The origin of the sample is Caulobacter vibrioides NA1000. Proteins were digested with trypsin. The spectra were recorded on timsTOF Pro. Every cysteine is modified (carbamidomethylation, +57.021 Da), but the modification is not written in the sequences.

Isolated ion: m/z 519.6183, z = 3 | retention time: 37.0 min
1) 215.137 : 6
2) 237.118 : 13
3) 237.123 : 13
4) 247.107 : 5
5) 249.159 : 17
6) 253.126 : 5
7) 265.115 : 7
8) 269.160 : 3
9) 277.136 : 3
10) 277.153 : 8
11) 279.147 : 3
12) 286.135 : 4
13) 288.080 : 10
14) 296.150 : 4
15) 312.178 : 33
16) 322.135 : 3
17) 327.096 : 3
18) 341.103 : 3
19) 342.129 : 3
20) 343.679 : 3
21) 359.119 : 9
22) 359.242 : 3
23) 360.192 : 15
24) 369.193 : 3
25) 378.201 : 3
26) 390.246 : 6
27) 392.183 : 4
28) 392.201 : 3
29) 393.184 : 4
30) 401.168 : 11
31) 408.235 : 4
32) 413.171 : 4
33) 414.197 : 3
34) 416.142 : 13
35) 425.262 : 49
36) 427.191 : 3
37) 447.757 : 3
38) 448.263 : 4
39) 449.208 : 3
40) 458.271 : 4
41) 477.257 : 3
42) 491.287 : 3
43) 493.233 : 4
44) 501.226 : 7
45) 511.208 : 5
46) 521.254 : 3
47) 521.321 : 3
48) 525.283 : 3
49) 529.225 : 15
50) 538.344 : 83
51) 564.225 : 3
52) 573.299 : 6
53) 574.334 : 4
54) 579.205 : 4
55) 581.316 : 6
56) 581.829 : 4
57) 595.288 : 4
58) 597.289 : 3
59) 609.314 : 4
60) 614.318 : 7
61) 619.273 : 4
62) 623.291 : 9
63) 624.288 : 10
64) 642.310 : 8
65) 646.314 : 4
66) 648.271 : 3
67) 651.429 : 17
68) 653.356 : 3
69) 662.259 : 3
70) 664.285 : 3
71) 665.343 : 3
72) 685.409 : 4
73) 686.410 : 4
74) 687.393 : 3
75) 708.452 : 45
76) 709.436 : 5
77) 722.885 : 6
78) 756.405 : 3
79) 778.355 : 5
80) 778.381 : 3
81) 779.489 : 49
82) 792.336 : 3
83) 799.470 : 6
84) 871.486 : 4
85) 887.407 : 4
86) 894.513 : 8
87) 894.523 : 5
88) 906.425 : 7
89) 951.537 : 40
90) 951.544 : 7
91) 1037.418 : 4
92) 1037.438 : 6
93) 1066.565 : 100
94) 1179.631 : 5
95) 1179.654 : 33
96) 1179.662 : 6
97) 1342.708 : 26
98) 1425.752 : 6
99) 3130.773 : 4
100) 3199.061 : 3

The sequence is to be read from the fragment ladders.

The 3+ precursor at m/z 519.6183 corresponds to a neutral mass of 1555.833 Da.

y series (read from the C-terminus; start 19.018, water plus a proton):
y2 312.178: +293.160 = a mass that would fit H + R
y3 425.262: +113.084 = L/I
y4 538.344: +113.082 = L/I
y5 651.429: +113.085 = L/I
y6 708.452: +57.023 = G
y7 779.489: +71.037 = A
y8 894.513: +115.024 = D
y9 951.537: +57.024 = G
y10 1066.565: +115.028 = D
y11 1179.654: +113.089 = L/I
y12 1342.708: +163.054 = Y
Difference between MH+ and the last y ion: 214.13 = a mass that would fit L/I + T

b series, read from the N-terminus, starting from a proton (1.007):
b2 215.137: +214.130 = a mass that would fit L/I + T
b3 378.201: +163.064 = Y
b4 491.287: +113.086 = L/I
b 778.355: +287.068 = an unread stretch
b 906.425: +128.070 = a mass that would fit Q, or A + G

From these steps alone: {214.130}YLDGDAGLLL{293.160}. Mass does not tell L from I, so L stands for either.

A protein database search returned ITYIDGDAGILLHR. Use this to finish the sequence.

The gap of 214.130 is IT, calculated 214.132.
The gap of 293.160 is HR, calculated 293.160.
The whole peptide comes to 1555.836 Da, against 1555.833 measured.

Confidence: secure
Peaks accounted for: 312.178 is y2, 425.262 is y3, 538.344 is y4, 651.429 is y5, 708.452 is y6, 779.489 is y7, 390.246 is y7++, 894.513 is y8, 447.757 is y8++, 951.537 is y9, 1066.565 is y10, 1179.654 is y11, 1342.708 is y12, 215.137 is b2, 378.201 is b3, 491.287 is b4, 778.355 is b7, 906.425 is b9, 408.235 is y3-NH3, 521.321 is y4-NH3, 581.316 is y11-H2O++, 1425.752 is y13-H2O, 360.192 is b3-H2O, 249.159 is internal YI-CO, 277.153 is internal YI, 288.080 is internal DGD, 359.119 is internal DGDA, 392.183 is internal YID, 401.168 is internal IDGD